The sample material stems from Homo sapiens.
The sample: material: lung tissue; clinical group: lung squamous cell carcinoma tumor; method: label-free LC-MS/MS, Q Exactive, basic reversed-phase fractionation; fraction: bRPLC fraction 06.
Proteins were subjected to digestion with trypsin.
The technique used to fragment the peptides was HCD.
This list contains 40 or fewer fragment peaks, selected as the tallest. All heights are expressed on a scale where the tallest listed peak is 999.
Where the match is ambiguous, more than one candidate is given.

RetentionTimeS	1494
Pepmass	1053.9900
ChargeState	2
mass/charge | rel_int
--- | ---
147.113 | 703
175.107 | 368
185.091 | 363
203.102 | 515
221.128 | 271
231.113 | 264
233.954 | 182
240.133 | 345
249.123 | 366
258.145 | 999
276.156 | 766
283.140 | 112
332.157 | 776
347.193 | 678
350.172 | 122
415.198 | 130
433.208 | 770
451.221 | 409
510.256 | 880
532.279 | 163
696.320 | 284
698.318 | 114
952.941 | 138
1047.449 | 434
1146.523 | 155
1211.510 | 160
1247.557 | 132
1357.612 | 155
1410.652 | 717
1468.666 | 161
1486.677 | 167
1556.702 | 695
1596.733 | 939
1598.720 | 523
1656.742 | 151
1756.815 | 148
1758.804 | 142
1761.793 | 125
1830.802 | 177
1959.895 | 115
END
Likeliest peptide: TTFTVAQNERFDADYAEK isolated at M+1 (0.90)
Molecular formula: C92H136N24O33 | Calculated monoisotopic mass: 2104.9702 Da | Intensity explained: 77% | Backbone bonds with an ion: 10 of 17
Annotated peaks:
mz,ion
147.113,y1
175.107,a2
185.091,b2-H2O
203.102,b2
221.128,internal TF-CO
231.113,internal TF-H2O
249.123,internal TF
258.145,y2-H2O
276.156,y2
332.157,b3-H2O
347.193,y3
350.172,b3
433.208,b4-H2O
451.221,b4
510.256,y4
532.279,b5-H2O
696.320,y6
1357.612,y11
1410.652,b12
1556.702,y13
1596.733,b14
1756.815,y15
1959.895,b17